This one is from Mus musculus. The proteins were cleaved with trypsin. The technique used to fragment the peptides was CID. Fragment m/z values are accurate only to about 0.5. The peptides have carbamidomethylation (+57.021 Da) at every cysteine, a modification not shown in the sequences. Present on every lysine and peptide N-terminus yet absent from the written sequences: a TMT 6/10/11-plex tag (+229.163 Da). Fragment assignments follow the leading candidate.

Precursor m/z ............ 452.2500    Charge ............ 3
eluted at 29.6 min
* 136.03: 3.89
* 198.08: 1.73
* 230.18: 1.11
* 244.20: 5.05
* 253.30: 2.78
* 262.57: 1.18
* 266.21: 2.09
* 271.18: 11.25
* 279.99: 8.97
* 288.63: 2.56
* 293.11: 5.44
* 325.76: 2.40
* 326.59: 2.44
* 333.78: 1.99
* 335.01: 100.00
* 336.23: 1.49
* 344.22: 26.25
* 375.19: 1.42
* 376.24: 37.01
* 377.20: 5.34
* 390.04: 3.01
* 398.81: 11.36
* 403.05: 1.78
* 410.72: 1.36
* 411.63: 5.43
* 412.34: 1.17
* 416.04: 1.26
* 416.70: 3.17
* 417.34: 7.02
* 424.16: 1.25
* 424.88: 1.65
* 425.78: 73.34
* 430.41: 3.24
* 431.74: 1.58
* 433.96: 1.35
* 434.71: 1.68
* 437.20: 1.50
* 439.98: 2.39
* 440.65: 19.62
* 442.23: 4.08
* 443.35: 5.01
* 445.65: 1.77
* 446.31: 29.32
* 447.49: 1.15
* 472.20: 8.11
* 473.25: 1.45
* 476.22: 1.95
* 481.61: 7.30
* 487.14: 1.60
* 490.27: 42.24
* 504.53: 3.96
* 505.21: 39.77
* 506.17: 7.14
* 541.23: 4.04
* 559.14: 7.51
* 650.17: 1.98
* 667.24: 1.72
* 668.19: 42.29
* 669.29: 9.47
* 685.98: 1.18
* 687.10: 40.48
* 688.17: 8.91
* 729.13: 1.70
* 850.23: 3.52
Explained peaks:
- Y immonium, 136.03
- y2++, 253.30
- b3++, 279.99
- b4-H2O++ or y3++, 335.01
- b4++ or b1, 344.22
- y1, 376.24
- y1 isotope, 377.20
- y4++, 398.81
- b5-H2O++, 416.70
- b5++, 425.78
- y5++, 442.23
- prec-H2O+++, 446.31
- b2, 472.20
- b2 isotope, 473.25
- b6++, 490.27
- y2, 505.21
- b3-H2O, 541.23
- b3, 559.14
- y3, 668.19
- y3 isotope, 669.29
- b4, 687.10
- b4 isotope, 688.17
- b5, 850.23
First choice: NQSQYEK
Confidence: confident, 99%
Calculated mass: 1353.7294 Da
Precursor error: -0.9 ppm
Share of listed intensity explained: 80%
Protein: Kinesin-like protein KIF21A (Kif21a, Q9QXL2)
Protein positions: 750-756
Taxon: Mus musculus
Stretches of unproven order: N1-Q2